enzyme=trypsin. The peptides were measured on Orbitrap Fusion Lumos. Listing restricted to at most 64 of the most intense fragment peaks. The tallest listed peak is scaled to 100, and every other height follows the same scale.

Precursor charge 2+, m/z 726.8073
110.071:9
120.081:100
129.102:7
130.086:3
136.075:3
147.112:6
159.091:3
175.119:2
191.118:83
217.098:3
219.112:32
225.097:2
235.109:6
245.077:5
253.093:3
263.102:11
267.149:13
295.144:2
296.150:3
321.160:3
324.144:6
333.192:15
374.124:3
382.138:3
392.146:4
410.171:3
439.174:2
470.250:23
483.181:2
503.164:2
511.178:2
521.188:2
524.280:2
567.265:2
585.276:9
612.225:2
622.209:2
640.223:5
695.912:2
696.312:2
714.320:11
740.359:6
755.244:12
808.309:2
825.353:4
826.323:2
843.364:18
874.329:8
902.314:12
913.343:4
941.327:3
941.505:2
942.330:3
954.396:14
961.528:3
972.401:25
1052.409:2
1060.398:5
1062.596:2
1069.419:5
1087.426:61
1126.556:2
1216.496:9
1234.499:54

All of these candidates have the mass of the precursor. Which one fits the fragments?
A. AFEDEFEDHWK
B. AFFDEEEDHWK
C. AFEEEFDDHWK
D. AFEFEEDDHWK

Answer: B
Number of matched b and y ions: 7 for A, 10 for B, 6 for C and 6 for D.

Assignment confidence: 99%
Identified fragments:
147.11  y1+ +K
333.19  y2+ +W
470.25  y3+ +H
585.28  y4+ +D
714.32  y5+ +E
843.36  y6+ +E
972.40  y7+ +E
1087.43  y8+ +D
1234.50  y9+ +F
219.11  b2+ +AF
129.10  y1-H2O+
130.09  y1-NH3+
567.27  y4-H2O+
696.31  y5-H2O+
825.35  y6-H2O+
954.40  y7-H2O+
1069.42  y8-H2O+
1216.50  y9-H2O+
191.12  a2+
225.10  int(DH-CO)
235.11  int(FD-CO)
245.08  int(DE)
253.09  int(DH)
263.10  int(FD)
267.15  int(FF-CO)
295.14  int(FF)
296.15  int(HW-CO)
324.14  int(HW)
382.14  int(EDH)
392.15  int(FDE)
410.17  int(FFD)
439.17  int(DHW)
503.16  int(DEEE)
511.18  int(EEDH)
521.19  int(FDEE)
110.07  H immonium
120.08  F immonium
159.09  W immonium